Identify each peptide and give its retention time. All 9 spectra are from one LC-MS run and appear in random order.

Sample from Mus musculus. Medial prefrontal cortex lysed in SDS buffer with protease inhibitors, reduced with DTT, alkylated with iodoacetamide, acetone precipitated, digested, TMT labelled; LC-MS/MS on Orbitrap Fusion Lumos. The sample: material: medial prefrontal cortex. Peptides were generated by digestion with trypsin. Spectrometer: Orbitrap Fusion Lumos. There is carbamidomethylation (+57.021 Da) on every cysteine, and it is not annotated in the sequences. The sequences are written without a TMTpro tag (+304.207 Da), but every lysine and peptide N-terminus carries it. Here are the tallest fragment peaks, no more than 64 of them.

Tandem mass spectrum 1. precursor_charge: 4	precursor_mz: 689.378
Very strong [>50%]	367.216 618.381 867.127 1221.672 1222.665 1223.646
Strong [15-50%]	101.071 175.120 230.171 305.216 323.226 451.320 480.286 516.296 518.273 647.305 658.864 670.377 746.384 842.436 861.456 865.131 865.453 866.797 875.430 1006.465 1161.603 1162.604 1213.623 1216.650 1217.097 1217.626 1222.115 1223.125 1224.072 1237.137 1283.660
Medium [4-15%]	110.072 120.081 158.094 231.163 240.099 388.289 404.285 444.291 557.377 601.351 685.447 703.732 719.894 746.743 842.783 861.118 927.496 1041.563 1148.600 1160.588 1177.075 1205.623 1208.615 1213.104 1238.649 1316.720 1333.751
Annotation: Q immonium = 101.071, y1-NH3 = 158.094, y1 = 175.120, b1++ = 231.163, whole tag = 305.216, b5++ = 480.286, y4 = 518.273, b2-NH3 = 557.377, b7++ = 601.351, b8++ = 658.864, b11+++ = 670.377, y9++ = 719.894, y6 = 746.384, y7 = 875.430, y8 = 1006.465, b8 = 1316.720
Putative IDs:
* RLQQELEDKMEVEQQSR 99%
tR = 38.9 min

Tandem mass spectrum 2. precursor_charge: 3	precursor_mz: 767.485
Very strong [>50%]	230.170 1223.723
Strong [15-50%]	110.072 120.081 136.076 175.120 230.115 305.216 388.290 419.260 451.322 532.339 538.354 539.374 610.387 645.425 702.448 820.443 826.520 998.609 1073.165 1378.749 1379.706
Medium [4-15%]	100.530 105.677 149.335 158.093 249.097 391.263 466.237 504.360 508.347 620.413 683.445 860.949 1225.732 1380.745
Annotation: y1-NH3 = 158.093, y1 = 175.120, whole tag = 305.216, a1 = 391.263, b1 = 419.260, b2 = 532.339, b4++ = 539.374, b3 = 645.425, b7++ = 702.448, y7 = 826.520, y9 = 998.609, y11 = 1223.723
Putative IDs:
* NLLKPQTAPVIQTLR 99%
tR = 39.7 min

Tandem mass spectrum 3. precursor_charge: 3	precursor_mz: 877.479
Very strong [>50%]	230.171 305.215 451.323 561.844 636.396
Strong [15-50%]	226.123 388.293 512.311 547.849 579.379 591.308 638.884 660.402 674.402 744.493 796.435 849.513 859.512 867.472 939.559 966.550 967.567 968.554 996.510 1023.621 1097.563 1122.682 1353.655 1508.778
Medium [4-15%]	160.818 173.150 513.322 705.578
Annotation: whole tag = 305.215, y1 = 451.323, b4++ = 512.311, b5++ = 561.844, y2 = 579.379, b3 = 591.308, b7++ = 638.884, b8++ = 674.402, y4 = 796.435, y5 = 867.472, y6 = 996.510, b4 = 1023.621, y7 = 1097.563, b5 = 1122.682
Putative IDs:
* GNDKVPGAWTEACGQK 99%
tR = 32.1 min

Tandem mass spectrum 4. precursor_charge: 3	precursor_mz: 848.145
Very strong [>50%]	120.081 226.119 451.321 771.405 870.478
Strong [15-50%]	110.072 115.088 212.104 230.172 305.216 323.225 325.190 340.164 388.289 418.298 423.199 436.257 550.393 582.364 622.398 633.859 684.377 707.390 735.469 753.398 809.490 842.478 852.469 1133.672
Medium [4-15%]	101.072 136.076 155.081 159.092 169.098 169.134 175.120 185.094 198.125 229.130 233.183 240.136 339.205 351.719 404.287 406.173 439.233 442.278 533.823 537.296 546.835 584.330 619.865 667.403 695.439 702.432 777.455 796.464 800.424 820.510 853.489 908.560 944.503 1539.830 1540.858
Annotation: Q immonium = 101.072, F immonium = 120.081, internal-PQ-CO = 198.125, internal-PN = 212.104, internal-PQ = 226.119, whole tag = 305.216, internal-VPQ = 325.190, internal-PNQ = 340.164, b1 = 436.257, internal-VPNQ = 439.233, y1 = 451.321, y2 = 582.364, y9++ = 667.403, b3 = 684.377, y3 = 695.439, b4-H2O = 753.398, b4 = 771.405, y4 = 809.490, prec-NH3+++ = 842.478, b5-H2O = 852.469, b5 = 870.478, y5 = 908.560, y7 = 1133.672
Putative IDs:
* MTFSVPNQTVPQVNIMK 99%
tR = 49.1 min

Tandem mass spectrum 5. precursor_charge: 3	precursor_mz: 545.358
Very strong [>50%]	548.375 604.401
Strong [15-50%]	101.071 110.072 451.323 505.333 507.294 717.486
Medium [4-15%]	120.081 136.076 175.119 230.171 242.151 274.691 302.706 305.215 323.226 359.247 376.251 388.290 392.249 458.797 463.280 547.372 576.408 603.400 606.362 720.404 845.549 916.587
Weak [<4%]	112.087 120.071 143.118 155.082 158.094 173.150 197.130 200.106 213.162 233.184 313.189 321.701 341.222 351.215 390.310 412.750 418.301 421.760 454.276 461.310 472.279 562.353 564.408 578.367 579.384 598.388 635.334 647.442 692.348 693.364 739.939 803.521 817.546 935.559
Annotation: Q immonium = 101.071, internal-VP = 197.130, internal-QA = 200.106, internal-IV = 213.162, internal-LQ = 242.151, y2++ = 274.691, whole tag = 305.215, internal-LQA = 313.189, internal-VLQ = 341.222, b1 = 392.249, y1 = 451.323, b2 = 505.333, y2 = 548.375, a3 = 576.408, b3 = 604.401, y3 = 647.442, b4 = 717.486, a5 = 817.546, b5 = 845.549, b6 = 916.587
Putative IDs:
* SIVLQAAVPK 99%
tR = 40.0 min

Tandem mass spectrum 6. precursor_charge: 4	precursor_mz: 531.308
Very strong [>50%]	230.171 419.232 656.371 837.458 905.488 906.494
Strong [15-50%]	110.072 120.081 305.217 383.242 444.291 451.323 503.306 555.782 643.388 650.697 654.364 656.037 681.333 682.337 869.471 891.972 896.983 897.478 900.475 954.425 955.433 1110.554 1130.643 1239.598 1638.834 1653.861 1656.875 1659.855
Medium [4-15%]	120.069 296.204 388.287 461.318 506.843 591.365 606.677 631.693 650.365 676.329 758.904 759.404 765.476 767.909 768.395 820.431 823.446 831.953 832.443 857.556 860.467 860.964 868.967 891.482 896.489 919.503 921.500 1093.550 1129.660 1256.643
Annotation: F immonium = 120.081, whole tag = 305.217, b4++ = 419.232, y1 = 451.323, b1 = 461.318, y3++ = 506.843, b7++ = 555.782, b2-NH3 = 591.365, y6++ = 643.388, b4-NH3 = 820.431, b4 = 837.458, b7 = 1110.554, b8 = 1239.598
Putative IDs:
* RFNDGTDEKK 99%
tR = 22.2 min

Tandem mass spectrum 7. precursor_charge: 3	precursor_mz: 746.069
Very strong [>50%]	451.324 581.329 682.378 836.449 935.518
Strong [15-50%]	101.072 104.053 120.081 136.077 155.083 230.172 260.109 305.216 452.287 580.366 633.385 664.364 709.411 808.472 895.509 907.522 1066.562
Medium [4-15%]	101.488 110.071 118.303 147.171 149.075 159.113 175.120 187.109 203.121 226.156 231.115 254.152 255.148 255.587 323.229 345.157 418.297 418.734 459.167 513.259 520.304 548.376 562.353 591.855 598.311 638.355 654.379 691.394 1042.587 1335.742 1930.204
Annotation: Q immonium = 101.072, M immonium = 104.053, F immonium = 120.081, internal-PG = 155.083, internal-SV-CO = 159.113, internal-SV = 187.109, internal-PGV = 254.152, internal-MQ = 260.109, whole tag = 305.216, y1 = 451.324, b1 = 452.287, y2-H2O = 562.353, y2 = 580.366, b2 = 581.329, a3 = 654.379, b3-H2O = 664.364, b3 = 682.378, y3-H2O = 691.394, y3 = 709.411, y4 = 808.472, b5 = 836.449, y5 = 895.509, a6 = 907.522, b6 = 935.518, y6 = 1042.587, b7 = 1066.562
Putative IDs:
* FETPGVMQFSVEEK 99%
tR = 48.5 min

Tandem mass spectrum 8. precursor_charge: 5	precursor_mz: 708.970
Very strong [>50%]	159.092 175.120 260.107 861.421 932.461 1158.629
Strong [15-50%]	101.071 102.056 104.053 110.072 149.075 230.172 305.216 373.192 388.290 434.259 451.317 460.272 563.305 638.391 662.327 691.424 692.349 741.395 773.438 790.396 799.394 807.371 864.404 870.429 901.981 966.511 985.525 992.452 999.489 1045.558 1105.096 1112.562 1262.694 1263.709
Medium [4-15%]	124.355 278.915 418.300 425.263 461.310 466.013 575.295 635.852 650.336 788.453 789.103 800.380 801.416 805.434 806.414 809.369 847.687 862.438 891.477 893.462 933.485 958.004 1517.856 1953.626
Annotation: Q immonium = 101.071, E immonium = 102.056, H immonium = 110.072, W immonium = 159.092, y1 = 175.120, whole tag = 305.216, b1 = 434.259, y3 = 460.272, b2 = 563.305, y4 = 575.295, y5 = 662.327, b3 = 692.349, y14+++ = 788.453, y6 = 799.394, b4 = 807.371, b9-H2O++ = 861.421, b5 = 864.404, y7 = 870.429, b6 = 992.452, y8 = 999.489, y9 = 1112.562, b13-H2O++ = 1262.694
Putative IDs:
* EEEDGQWKEEQKLEAHSDWVR 99%
tR = 34.3 min

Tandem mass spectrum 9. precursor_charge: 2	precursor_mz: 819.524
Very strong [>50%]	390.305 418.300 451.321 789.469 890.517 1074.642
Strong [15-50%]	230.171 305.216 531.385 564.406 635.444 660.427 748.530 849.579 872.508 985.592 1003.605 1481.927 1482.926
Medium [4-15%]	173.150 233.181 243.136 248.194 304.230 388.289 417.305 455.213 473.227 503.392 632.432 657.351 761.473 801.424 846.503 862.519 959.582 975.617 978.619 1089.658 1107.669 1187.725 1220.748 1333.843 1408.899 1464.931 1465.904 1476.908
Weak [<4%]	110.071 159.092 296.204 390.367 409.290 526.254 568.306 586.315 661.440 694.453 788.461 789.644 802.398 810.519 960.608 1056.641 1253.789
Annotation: internal-IE = 243.136, whole tag = 305.216, a1 = 390.305, b1 = 418.300, y1 = 451.321, internal-IEET = 473.227, a2 = 503.392, b2 = 531.385, y2 = 564.406, a3 = 632.432, y3 = 635.444, b3 = 660.427, y4 = 748.530, a4 = 761.473, b4 = 789.469, prec-H2O++ = 810.519, y5 = 849.579, a5 = 862.519, b5-H2O = 872.508, b5 = 890.517, y6-H2O = 960.608, y6 = 978.619, b6-H2O = 985.592, b6 = 1003.605, b7 = 1074.642, y7-H2O = 1089.658, y7 = 1107.669, b8 = 1187.725, y8 = 1220.748
Putative IDs:
* IIEETLALK 99%
tR = 52.3 min